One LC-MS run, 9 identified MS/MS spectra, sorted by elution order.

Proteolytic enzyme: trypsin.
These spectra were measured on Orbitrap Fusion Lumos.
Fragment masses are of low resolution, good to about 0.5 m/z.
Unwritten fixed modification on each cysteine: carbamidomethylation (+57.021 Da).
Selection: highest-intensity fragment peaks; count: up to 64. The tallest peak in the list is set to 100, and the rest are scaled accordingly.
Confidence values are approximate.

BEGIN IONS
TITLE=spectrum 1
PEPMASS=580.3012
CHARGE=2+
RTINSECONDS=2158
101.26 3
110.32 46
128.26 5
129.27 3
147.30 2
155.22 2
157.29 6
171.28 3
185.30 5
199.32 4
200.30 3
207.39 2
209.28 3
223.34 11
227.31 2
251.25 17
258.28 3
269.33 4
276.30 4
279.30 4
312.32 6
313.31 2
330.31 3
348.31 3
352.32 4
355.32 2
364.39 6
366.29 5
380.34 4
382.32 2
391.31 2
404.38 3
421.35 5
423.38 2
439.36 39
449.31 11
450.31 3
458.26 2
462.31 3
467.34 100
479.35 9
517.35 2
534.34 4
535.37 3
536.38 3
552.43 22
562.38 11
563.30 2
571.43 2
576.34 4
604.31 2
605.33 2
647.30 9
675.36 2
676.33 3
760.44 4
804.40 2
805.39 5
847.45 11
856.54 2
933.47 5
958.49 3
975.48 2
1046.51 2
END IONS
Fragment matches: 847.45 [y8], 647.30 [y6], 479.35 [y9-H2O^2+], 185.30 [b2], 576.34 [y5], 760.44 [y7], 276.30 [y2], 258.28 [y2-H2O], 462.31 [y4], 958.49 [y9-NH3], 975.48 [y9], 1046.51 [y10], 147.30 [y1], 391.31 [y3], 856.54 [a9], 382.32 [b4-H2O]
Putative peptide: LAQSLANADEK, probable
Molecular formula: C48H82N14O19
Bond coverage: 10 of 10
Stretches of unproven order: none

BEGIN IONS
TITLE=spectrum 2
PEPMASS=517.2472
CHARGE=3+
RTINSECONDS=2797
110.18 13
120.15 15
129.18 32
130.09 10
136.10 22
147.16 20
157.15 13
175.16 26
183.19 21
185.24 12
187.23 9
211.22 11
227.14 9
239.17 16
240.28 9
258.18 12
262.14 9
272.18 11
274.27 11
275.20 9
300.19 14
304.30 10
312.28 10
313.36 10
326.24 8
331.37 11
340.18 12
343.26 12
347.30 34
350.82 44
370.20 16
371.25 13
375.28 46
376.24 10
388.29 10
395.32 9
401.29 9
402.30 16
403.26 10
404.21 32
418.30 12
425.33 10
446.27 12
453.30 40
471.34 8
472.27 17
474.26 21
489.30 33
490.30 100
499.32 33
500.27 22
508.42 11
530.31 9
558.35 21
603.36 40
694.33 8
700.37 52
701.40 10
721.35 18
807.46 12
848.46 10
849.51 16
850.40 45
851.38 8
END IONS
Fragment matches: 490.30 [y4], 700.37 [y6], 375.28 [y3], 850.40 [b7], 350.82 [y6^2+], 603.36 [y5], 129.18 [a2], 175.16 [y1], 136.10 [imm(Y)], 558.35 [b5], 474.26 [b8^2+], 721.35 [b6], 472.27 [y4-H2O], 157.15 [b2], 110.18 [imm(H)], 258.18 [b3], 701.40 [y6 isotope], 376.24 [y3 isotope], 304.30 [y2], 395.32 [b4], 851.38 [b7 isotope]
Putative peptide: GVTHYYEPLDAER, secure
Molecular formula: C69H100N18O23
Bond coverage: 11 of 12
Stretches of unproven order: G1-V2

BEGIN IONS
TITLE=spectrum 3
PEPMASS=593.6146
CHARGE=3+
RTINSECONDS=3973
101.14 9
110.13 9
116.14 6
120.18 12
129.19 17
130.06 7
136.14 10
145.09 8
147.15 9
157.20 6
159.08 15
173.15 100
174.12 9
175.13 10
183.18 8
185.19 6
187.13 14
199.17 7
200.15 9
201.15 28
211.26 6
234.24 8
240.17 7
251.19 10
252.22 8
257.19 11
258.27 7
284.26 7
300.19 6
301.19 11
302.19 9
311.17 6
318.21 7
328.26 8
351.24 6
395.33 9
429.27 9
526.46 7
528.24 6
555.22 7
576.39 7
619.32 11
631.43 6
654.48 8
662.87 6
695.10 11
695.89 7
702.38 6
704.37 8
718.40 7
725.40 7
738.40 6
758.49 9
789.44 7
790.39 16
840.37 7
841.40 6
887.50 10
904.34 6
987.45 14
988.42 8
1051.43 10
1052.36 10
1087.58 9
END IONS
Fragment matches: 173.15 [a2], 201.15 [b2], 187.13 [b4^2+], 120.18 [imm(F)], 619.32 [y4], 1051.43 [y8], 251.19 [b5^2+], 175.13 [y1], 429.27 [b8-H2O^2+], 101.14 [b2^2+], 395.33 [y6^2+], 110.13 [imm(H)], 183.18 [b2-H2O], 284.26 [b3-H2O], 526.46 [y8^2+], 789.44 [y6], 718.40 [y5], 157.20 [y1-H2O], 904.34 [y7]
Putative peptide: TVTAQQVFDAVCHM(ox)R, secure
Molecular formula: C74H119N23O24S2
Bond coverage: 9 of 14
Stretches of unproven order: T1-V2, T3-A4, Q6-V7, C12-M14

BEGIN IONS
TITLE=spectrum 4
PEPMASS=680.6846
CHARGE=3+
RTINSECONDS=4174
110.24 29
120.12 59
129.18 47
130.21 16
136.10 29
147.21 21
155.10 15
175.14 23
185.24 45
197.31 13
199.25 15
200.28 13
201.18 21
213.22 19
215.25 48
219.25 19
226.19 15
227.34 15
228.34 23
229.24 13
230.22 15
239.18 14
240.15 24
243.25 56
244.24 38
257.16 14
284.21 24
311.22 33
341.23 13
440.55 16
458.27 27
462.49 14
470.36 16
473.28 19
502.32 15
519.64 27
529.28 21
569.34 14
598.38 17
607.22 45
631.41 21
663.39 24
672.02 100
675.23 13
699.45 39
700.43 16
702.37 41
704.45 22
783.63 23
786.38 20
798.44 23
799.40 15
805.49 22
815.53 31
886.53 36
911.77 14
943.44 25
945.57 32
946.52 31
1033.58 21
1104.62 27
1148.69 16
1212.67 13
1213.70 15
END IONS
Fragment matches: 120.12 [imm(F)], 243.25 [b2], 215.25 [a2], 129.18 [y1-H2O], 607.22 [y11^2+], 699.45 [y6], 945.57 [y8], 110.24 [imm(H)], 284.21 [y2], 798.44 [y7], 147.21 [y1], 786.38 [y14^2+ or b14^2+], 473.28 [y8^2+], 598.38 [y5], 470.36 [y4 or b4], 700.43 [y6 isotope], 799.40 [y7 isotope], 1212.67 [y11]
Putative peptide: LELNENDPGIFVTQSVHK, secure
Molecular formula: C90H142N24O30
Bond coverage: 8 of 17
Stretches of unproven order: L1-E2, L3-D7, P8-I10, Q14-V16

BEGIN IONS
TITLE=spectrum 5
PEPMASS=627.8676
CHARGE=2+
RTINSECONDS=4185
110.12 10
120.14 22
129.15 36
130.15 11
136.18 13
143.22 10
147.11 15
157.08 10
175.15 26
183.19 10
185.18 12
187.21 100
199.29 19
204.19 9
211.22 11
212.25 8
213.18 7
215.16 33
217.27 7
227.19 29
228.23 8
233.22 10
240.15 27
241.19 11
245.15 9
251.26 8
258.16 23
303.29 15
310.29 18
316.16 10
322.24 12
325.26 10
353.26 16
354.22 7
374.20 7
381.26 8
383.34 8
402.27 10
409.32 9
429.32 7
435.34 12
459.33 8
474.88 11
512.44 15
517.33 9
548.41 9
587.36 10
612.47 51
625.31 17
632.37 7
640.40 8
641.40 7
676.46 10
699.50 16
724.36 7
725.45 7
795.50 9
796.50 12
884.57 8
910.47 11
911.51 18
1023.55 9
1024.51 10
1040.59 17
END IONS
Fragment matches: 187.21 [a2], 612.47 [y6], 129.15 [y1-H2O], 215.16 [b2], 911.51 [y9], 625.31 [b6-H2O], 1040.59 [y10], 303.29 [y3], 147.11 [y1], 796.50 [y8], 316.16 [a3], 402.27 [y4], 204.19 [y2], 459.33 [b4], 725.45 [y7]
Putative peptide: TLEDAIPLVVGK, secure
Molecular formula: C57H99N13O18
Bond coverage: 9 of 11
Stretches of unproven order: T1-L2, P7-L8

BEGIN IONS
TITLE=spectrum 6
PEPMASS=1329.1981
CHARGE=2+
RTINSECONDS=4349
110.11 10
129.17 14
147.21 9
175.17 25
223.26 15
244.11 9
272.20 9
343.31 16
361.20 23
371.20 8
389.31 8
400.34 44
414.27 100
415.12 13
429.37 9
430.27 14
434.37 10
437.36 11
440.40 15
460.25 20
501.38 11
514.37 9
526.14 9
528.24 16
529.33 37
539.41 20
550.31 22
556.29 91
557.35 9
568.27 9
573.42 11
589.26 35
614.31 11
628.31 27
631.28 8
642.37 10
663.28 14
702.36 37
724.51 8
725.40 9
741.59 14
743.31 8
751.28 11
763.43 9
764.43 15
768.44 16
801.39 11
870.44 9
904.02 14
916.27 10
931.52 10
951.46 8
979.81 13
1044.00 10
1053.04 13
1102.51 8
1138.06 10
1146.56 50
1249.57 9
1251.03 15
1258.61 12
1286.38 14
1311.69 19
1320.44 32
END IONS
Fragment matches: 556.29 [y5], 1146.56 [y22^2+], 400.34 [y4], 1320.44 [precursor-H2O^2+], 175.17 [y1], 550.31 [b5], 768.44 [y7], 764.43 [b7], 223.26 [a2], 904.02 [y17^2+], 663.28 [b6], 1258.61 [b12], 437.36 [b4], 557.35 [y5 isotope]
Putative peptide: HLDALLTSGHNVVGVFTQPDRPAGR, probable
Molecular formula: C116H185N37O35
Bond coverage: 11 of 24
Stretches of unproven order: H1-D3, G9-V12, V13-Q18, P19-D20, P22-G24

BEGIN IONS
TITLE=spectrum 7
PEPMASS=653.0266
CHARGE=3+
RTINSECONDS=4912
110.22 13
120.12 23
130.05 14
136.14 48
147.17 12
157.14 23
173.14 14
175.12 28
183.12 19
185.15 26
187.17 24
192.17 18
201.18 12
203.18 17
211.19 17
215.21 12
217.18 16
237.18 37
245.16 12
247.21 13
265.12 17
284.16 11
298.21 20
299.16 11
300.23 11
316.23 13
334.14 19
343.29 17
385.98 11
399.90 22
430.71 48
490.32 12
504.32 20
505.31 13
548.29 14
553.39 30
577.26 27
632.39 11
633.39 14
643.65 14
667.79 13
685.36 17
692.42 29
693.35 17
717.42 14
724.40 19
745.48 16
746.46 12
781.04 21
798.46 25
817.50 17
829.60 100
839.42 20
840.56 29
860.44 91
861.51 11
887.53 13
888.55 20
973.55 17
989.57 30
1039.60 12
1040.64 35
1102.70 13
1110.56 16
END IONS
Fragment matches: 829.60 [y15^2+], 860.44 [y8], 430.71 [y8^2+], 553.39 [y15^3+], 692.42 [y6], 175.12 [y1], 577.26 [y5], 187.17 [b2], 120.12 [imm(F)], 157.14 [y1-H2O], 781.04 [y14^2+], 724.40 [y13^2+], 973.55 [y9], 693.35 [y6 isotope], 745.48 [y7-H2O], 1110.56 [y10], 633.39 [b12^2+], 667.79 [y12^2+], 110.22 [imm(H)], 300.23 [b3], 861.51 [y8 isotope]
Putative peptide: ADLPLLSHHLPADFAALR, secure
Molecular formula: C90H141N25O24
Bond coverage: 11 of 17
Stretches of unproven order: A1-D2, S7-H8, P11-A12, F14-L17

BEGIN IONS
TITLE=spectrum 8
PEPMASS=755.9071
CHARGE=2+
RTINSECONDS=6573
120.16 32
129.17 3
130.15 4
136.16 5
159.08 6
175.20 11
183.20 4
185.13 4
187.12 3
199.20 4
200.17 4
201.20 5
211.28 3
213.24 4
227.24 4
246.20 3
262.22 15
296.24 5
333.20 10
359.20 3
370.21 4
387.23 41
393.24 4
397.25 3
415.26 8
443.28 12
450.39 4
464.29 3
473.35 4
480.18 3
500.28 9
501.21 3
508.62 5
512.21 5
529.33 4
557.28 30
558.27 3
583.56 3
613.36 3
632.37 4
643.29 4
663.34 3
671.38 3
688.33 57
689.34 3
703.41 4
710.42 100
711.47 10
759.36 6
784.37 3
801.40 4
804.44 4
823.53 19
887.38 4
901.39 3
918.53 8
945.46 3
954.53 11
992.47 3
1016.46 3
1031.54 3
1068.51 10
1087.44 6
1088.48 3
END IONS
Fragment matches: 710.42 [y6], 688.33 [b6], 387.23 [y3], 120.16 [imm(F)], 557.28 [b5], 823.53 [y7], 443.28 [b4], 954.53 [y8], 175.20 [y1], 1068.51 [y9], 711.47 [y6 isotope], 500.28 [y4], 415.26 [a4], 296.24 [b3], 801.40 [b7], 370.21 [y3-NH3], 529.33 [a5], 689.34 [b6 isotope], 613.36 [y5], 784.37 [b7-NH3], 671.38 [b6-NH3], 558.27 [b5 isotope], 501.21 [y4 isotope]
Putative peptide: (pyro)-QLAFNMLPLLPDR, secure
Molecular formula: C70H111N17O18S
Bond coverage: 9 of 12
Stretches of unproven order: Q1-A3, P11-D12

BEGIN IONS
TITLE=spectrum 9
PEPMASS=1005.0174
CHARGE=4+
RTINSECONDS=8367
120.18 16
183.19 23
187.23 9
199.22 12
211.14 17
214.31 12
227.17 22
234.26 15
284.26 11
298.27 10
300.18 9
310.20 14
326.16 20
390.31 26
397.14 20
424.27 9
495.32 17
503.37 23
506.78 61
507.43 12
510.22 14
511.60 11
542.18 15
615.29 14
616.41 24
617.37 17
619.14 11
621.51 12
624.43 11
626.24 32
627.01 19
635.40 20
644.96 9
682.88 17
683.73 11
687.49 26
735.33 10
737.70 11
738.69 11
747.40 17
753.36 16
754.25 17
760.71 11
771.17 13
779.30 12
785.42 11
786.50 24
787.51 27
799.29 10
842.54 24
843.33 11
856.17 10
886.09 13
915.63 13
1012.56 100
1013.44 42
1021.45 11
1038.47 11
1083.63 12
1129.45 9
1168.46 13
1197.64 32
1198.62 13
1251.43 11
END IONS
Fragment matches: 1012.56 [y10], 506.78 [y10^2+], 1013.44 [y10 isotope], 1197.64 [y12], 390.31 [y4], 687.49 [y7], 786.50 [y8], 616.41 [y6], 503.37 [y5], 747.40 [b7], 120.18 [imm(F)], 234.26 [y2], 915.63 [y9], 1168.46 [b11], 1198.62 [y12 isotope], 1083.63 [y11], 1021.45 [b10]
Putative peptide: LTAGEM(ox)QGGCFTISSIGGLGTTHFAPIVNAPEVAILGVSK, probable
Molecular formula: C177H286N46O56S2
Bond coverage: 13 of 39
Stretches of unproven order: L1-Q7, G8-C10, T12-V28, G37-V38, S39-K40